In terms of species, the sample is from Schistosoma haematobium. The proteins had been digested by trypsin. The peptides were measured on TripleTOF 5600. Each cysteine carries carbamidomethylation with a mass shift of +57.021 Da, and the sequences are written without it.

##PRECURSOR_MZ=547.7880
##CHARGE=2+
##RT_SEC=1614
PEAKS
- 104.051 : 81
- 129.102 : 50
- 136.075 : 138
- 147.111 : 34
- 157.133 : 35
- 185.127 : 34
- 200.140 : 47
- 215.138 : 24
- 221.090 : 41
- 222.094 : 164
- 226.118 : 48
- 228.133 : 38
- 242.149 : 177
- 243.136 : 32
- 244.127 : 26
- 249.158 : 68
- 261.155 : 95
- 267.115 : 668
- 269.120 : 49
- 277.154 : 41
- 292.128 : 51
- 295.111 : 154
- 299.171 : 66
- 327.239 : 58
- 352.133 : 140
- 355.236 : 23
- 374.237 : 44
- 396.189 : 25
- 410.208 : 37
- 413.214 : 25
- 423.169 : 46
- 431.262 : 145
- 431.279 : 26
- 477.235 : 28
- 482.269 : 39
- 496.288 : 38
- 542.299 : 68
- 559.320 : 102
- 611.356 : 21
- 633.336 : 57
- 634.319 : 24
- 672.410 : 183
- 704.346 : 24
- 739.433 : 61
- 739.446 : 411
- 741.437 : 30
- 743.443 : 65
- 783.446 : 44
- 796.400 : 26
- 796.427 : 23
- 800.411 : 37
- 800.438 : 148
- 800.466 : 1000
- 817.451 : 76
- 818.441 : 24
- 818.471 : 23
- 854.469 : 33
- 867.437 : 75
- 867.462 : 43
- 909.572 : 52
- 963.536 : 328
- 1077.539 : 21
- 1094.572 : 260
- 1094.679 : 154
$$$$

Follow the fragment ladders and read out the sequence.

The precursor m/z of 547.7880 at charge 2+ translates to a neutral mass of 1093.561 Da.

From the C-terminus, the y series, with water plus one proton (19.018) as its origin:
y1 147.111: +128.093 = K
y2 261.155: +114.044 = N
y3 374.237: +113.082 = L/I
y4 431.262: +57.025 = G
y5 559.320: +128.058 = Q
y6 672.410: +113.090 = L/I
y7 743.443: +71.033 = A
y8 800.466: +57.023 = G
y9 963.536: +163.070 = Y
Last y ion to MH+: 131.03 = M

b ions read from the N-terminal end; the starting point is a proton (1.007):
b2 295.111: +294.104 = possibly F + M(+15.99), or M + Y
b3 352.133: +57.022 = G
b4 423.169: +71.036 = A

Matched to MYGALQGLNK, 1093.559 Da calc. The masses do not tell L from I, so that choice is not read from the ladders.

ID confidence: 99%
Ions assigned: M immonium 104.05, y(1)-H2O+ 129.10, Y immonium 136.08, y(1)+ 147.11, internal-AL-CO 157.13, internal-AL 185.13, internal-LN-CO 200.14, internal-YG 221.09, internal-LN 228.13, internal-LQ 242.15, y(2)-NH3+ 244.13, y(2)+ 261.16, a(2)+ 267.12, internal-YGA 292.13, b(2)+ 295.11, internal-LQG 299.17, b(3)+ 352.13, y(3)+ 374.24, internal-QGLN 413.21, b(4)+ 423.17, y(4)+ 431.26, y(9)++ 482.27, y(5)-NH3+ 542.30, y(5)+ 559.32, y(6)+ 672.41, y(7)+ 743.44, y(8)-NH3+ 783.45, y(8)+ 800.47, y(9)+ 963.54, prec+ 1094.57